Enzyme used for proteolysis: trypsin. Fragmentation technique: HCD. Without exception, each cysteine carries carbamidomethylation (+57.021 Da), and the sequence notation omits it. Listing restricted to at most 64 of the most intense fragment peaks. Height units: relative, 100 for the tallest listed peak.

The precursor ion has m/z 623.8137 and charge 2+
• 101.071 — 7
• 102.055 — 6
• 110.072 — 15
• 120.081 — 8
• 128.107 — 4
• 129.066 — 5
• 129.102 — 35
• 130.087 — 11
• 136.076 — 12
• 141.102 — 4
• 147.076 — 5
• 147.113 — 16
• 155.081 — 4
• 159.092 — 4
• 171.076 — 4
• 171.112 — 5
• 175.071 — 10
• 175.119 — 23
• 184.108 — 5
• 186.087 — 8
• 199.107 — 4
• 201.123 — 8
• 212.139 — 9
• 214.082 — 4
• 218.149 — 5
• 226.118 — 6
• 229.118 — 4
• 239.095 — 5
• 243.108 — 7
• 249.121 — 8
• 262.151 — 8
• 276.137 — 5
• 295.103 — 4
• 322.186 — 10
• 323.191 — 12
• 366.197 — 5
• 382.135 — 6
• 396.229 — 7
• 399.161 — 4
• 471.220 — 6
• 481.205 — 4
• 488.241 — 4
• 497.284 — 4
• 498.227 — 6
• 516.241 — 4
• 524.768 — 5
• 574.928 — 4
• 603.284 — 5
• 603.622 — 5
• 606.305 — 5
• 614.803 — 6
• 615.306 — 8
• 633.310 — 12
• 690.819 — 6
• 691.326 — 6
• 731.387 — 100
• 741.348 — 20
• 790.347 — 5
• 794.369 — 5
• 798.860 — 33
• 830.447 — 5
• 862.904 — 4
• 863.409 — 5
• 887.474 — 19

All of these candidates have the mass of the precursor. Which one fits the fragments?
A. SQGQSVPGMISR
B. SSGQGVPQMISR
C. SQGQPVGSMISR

The peptide is SSGQGVPQMISR (B). For the b and y ions, the match counts are 3 for A, 9 for B and 4 for C.

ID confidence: near certain
Peak labels: 731.39 = y6; 175.12 = y1; 741.35 = b8; 887.47 = y8; 175.07 = b2; 262.15 = y2; 615.31 = parent-NH3^2; 101.07 = immonium Q; 243.11 = internal GQG; 614.80 = parent-H2O^2; 498.23 = b6-H2O; 366.20 = y6^2; 830.45 = y7; 147.08 = a2; 516.24 = b6; 214.08 = b3-H2O; 399.16 = b5-H2O